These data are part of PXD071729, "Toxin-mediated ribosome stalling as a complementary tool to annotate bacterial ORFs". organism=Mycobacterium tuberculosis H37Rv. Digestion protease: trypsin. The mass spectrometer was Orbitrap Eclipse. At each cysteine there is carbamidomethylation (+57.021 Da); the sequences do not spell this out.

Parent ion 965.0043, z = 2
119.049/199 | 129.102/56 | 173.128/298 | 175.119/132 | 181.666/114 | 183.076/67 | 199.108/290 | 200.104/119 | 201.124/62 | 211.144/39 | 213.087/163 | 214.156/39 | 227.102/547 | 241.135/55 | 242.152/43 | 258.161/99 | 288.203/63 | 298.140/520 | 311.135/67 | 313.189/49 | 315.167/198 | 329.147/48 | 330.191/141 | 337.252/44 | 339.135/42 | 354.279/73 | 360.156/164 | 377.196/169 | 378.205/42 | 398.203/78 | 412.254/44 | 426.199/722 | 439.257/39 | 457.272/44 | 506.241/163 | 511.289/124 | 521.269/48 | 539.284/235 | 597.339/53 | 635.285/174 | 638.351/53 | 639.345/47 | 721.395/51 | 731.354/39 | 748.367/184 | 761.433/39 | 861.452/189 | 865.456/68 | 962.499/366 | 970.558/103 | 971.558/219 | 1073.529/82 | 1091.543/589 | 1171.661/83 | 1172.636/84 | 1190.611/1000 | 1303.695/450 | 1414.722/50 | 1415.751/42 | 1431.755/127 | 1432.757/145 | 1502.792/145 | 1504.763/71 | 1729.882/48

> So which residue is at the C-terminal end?
Arginine, R.

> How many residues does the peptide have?
Length: 17 residues.

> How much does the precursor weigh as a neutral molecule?
The neutral mass is 1927.994 Da, from (m/z − 1.00728) × 2.

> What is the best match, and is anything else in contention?
TVPEAQIVETLIEEAMR (secure, 99%)

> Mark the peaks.
y1	175.119
y3	377.196
y4	506.241
y5	635.285
y6	748.367
y7	861.452
y8	962.499
y9	1091.543
y10	1190.611
y11	1303.695
y12	1431.755
y13	1502.792
b2	201.124
y9-18	1073.529
y12-17	1414.722
b7-18	721.395
a2	173.128
internal-PE-28	199.108
internal-AQ	200.104
internal-QI-28	214.156
internal-PE	227.102
internal-QI	242.152
internal-PEA	298.140
internal-EAQ-18	311.135
internal-AQI	313.189
internal-EAQ	329.147
internal-AQIV	412.254
internal-PEAQ	426.199
internal-PEAQI	539.284
internal-PEAQIV	638.351
y12+i	1432.757